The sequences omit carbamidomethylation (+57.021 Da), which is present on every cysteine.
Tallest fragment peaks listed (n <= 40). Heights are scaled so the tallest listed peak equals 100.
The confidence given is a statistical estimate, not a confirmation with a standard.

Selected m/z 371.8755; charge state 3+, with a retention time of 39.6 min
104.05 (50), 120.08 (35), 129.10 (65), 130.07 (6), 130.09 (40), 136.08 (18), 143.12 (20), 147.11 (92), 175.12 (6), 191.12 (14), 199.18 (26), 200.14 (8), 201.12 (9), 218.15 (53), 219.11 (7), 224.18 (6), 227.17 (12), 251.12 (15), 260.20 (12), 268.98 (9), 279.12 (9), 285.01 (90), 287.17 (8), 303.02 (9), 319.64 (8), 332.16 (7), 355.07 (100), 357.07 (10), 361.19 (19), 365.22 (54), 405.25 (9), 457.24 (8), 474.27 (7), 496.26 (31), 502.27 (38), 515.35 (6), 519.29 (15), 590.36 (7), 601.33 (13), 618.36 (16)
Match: KLYNVMFAK (0.99)
Modified residues: none; Formula: C53H84N12O12S; Theoretical neutral mass: 1112.6052 Da; Precursor mass error: -0.5 ppm; Protein's organism: Homo sapiens; Measured neutral mass: 1112.605 Da; Residues whose order the peaks leave open: K1-Y3
What each peak is:
  104.05 Imm-M
  120.08 Imm-F
  129.10 y1-H2O
  130.09 y1-NH3
  136.08 Imm-Y
  147.11 y1
  191.12 FA-CO internal
  200.14 y2-H2O
  201.12 y2-NH3
  218.15 y2
  219.11 FA internal
  224.18 b2-H2O
  251.12 MF-CO internal
  279.12 MF internal
  365.22 y3
  405.25 b3
  496.26 y4
  502.27 b4-NH3
  519.29 b4
  590.36 a5
  601.33 b5-NH3
  618.36 b5

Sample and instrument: The sample derives from Homo sapiens. Experimental condition: material: ejaculated spermatozoa. Proteins were proteolysed with trypsin. Fragmentation: HCD.